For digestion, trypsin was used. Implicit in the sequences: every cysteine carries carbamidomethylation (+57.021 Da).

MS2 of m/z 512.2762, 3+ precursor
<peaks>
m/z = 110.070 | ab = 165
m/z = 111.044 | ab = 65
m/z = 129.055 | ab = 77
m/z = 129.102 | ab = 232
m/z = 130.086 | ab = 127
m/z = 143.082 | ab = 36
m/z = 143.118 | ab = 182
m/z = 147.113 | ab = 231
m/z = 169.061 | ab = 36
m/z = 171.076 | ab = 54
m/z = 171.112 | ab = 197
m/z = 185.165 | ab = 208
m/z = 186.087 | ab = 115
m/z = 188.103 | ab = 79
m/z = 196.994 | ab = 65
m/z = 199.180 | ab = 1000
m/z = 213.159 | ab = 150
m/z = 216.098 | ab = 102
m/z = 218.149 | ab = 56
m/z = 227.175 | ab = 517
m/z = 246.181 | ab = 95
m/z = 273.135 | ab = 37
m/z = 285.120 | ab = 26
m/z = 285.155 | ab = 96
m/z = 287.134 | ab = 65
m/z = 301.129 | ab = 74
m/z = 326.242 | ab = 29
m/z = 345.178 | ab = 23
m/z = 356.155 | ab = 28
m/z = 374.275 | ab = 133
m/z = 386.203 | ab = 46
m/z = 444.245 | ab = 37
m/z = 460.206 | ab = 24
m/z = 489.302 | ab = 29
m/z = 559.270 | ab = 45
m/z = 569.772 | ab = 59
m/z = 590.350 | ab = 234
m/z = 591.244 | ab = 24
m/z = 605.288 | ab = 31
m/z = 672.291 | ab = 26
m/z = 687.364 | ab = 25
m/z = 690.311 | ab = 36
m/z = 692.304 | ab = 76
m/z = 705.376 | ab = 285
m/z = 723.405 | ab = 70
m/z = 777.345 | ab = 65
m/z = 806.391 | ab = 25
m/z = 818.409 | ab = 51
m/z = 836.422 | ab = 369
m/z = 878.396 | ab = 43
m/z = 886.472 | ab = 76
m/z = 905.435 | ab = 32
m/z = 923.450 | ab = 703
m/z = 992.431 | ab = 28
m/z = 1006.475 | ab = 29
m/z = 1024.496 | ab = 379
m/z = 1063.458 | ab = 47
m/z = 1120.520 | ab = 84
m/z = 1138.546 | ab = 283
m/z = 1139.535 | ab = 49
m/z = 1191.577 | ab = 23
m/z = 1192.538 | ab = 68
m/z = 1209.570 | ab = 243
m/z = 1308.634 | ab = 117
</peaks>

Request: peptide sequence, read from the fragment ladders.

The precursor at m/z 512.2762, charge 3+, has a neutral mass of 1533.807 Da.

y-ion ladder, read starting at the C-terminus, from H2O plus a proton (19.018):
y1 147.113: +128.095 = K
y2 246.181: +99.068 = V
y3 374.275: +128.094 = K
y4 489.302: +115.027 = D
y5 590.350: +101.048 = T
y6 705.376: +115.026 = D
y7 836.422: +131.046 = M
y8 923.450: +87.028 = S
y9 1024.496: +101.046 = T
y10 1138.546: +114.050 = N
y11 1209.570: +71.024 = A
y12 1308.634: +99.064 = V
Delta (MH+ - last y): 226.18 = perhaps L/I + L/I

b series (read from the N-terminus; start 1.007, a proton):
b2 227.175: +226.168 = perhaps L/I + L/I
b3 326.242: +99.067 = V

Sequence with mass gaps: [226.168]VANTSMDTDKVK.

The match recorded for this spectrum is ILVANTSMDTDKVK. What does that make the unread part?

The gap of 226.168 is IL, calculated 226.168.
Total: 1533.807 Da calculated, 1533.807 Da from the precursor.

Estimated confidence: 99%
Fragment matches:
a2 199.18
y8 923.45
b2 227.18
y9 1024.50
y7 836.42
y6 705.38
y10 1138.55
y11 1209.57
y5 590.35
y1-H2O 129.10
y1 147.11
int LV-CO 185.17
int VA 171.11
int VA-CO 143.12
int LV 213.16
y3 374.28
y1-NH3 130.09
y12 1308.63
int AN 186.09
int NT 216.10
int VAN 285.16
y2 246.18
y10-H2O 1120.52
int NT-CO 188.10
y11-NH3 1192.54
int ANT 287.13
y10^2 569.77
y7-H2O 818.41
int VANT 386.20
int TDKV 444.25
y8-H2O 905.44
y11^2 605.29
y4 489.30
b3 326.24
y9-H2O 1006.48
y6-H2O 687.36
int DTDK 460.21
int TDK 345.18
y11-H2O 1191.58